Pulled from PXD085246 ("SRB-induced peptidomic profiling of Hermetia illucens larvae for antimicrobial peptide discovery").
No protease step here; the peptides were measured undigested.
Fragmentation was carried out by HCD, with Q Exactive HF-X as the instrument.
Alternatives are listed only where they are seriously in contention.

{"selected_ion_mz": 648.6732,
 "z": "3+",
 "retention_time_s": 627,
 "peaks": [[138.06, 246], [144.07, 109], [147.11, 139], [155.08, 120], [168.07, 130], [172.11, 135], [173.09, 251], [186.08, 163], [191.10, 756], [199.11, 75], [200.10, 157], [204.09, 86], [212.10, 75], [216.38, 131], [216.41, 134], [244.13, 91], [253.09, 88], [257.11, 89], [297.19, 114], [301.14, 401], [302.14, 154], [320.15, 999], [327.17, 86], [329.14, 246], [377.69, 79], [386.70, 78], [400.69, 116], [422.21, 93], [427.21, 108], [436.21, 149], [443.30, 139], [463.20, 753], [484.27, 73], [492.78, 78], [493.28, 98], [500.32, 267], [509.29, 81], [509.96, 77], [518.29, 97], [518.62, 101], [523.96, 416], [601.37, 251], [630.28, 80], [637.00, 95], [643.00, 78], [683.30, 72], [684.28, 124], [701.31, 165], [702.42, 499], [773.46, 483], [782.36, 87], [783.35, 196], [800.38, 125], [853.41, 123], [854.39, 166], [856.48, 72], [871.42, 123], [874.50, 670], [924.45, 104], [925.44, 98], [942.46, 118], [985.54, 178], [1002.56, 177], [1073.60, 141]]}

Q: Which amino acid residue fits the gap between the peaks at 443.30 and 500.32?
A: The distance between the peaks is 57.02, which fits the residue mass of glycine (G), 57.02.

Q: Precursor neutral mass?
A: 1942.998 Da, from (m/z − 1.00728) × 3.

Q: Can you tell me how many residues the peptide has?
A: Its length is 19 residues.

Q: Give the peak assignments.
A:
* 147.11 = y1
* 155.08 = int GP
* 172.11 = a2
* 173.09 = int TA
* 200.10 = b2
* 297.19 = int PAK
* 327.17 = int TGPA
* 400.69 = b7^2
* 427.21 = b8-H2O^2
* 436.21 = b8^2
* 443.30 = y4
* 492.78 = y10-H2O^2
* 493.28 = y10-NH3^2
* 500.32 = y5
* 601.37 = y6
* 643.00 = precursor-NH3^3
* 683.30 = b6-H2O
* 684.28 = b6-NH3
* 701.31 = b6
* 702.42 = y7
* 773.46 = y8
* 782.36 = b7-H2O
* 783.35 = b7-NH3
* 800.38 = b7
* 853.41 = b8-H2O
* 854.39 = b8-NH3
* 871.42 = b8
* 874.50 = y9
* 924.45 = b9-H2O
* 925.44 = b9-NH3
* 942.46 = b9
* 985.54 = y10-NH3
* 1002.56 = y10
* 1073.60 = y11

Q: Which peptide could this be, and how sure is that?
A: QAKEDEVAAQTATTGPAKK, probability 0.99

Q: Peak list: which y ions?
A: y1, y4, y5, y6, y7, y8, y9, y10 and y11.

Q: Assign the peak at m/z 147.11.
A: m/z 147.11 is identified as y1, representing the last residue (K), charge 1+.

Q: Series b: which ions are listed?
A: b2, b6, b7, b8 and b9.

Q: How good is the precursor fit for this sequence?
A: The expected m/z is 648.6726, making the error +0.9 ppm.